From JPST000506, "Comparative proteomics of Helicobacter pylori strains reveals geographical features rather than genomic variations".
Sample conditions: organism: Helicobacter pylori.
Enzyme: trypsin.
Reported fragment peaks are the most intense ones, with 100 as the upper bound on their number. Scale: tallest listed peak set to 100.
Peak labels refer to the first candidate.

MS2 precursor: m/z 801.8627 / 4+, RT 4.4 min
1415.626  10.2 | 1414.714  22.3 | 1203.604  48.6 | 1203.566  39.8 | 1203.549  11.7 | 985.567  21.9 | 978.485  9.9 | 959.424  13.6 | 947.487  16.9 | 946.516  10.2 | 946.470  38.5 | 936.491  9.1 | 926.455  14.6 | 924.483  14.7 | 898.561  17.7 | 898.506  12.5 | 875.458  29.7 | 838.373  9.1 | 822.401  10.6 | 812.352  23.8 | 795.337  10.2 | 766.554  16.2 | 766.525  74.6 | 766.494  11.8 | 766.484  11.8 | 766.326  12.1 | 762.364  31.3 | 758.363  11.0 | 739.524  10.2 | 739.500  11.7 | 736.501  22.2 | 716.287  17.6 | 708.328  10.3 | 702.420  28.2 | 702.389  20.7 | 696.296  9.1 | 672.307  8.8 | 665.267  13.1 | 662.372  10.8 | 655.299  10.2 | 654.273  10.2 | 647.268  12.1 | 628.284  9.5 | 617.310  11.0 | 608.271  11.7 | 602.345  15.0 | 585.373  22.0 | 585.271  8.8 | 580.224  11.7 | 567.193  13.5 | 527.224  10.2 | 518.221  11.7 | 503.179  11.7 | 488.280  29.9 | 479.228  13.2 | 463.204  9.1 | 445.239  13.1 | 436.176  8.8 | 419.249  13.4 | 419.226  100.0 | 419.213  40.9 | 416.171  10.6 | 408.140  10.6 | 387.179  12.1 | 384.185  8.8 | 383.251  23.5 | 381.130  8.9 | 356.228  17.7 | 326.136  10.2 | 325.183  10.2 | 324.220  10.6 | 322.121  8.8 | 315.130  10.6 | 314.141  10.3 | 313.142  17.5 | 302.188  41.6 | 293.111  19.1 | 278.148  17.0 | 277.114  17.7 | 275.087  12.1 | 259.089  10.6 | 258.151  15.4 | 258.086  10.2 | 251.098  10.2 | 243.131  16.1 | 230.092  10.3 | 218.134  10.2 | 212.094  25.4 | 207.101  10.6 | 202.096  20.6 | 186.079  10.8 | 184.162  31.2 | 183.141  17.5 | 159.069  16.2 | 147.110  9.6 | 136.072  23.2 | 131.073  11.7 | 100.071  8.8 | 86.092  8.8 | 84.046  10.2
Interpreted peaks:
| m/z | ion |
|---|---|
| 1203.566 | y(10) |
| 946.470 | y(8) |
| 762.364 | y(6) |
| 875.458 | y(7) |
| 812.352 | b(7) |
| 278.148 | y(2) |
| 602.345 | y(5) |
| 665.267 | b(6) |
| 647.268 | b(6)-H2O |
| 518.221 | b(5)-H2O |
| 758.363 | y(13)^2 |
| 822.401 | y(14)^2 |
| 84.046 | imm(E-H2O) |
| 147.110 | y(1) |
Top hit: SAVYDEFISAYEEGQTPNPC[+57.0215]ALC[+57.0215]NPLMK
Probability: 0.90
Calculated mass: 3203.4250 Da; Bonds covered: 11 of 27; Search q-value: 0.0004; Protein match: tRNA-specific 2-thiouridylase MnmA (mnmA, A0AAD1G3J5); Protein positions: 88-115; Species: Helicobacter pylori; Neutral mass: 3203.422 Da; Residues whose order the peaks leave open: S1-E6, I8-G14, T16-N18, P19-C20, N24-L26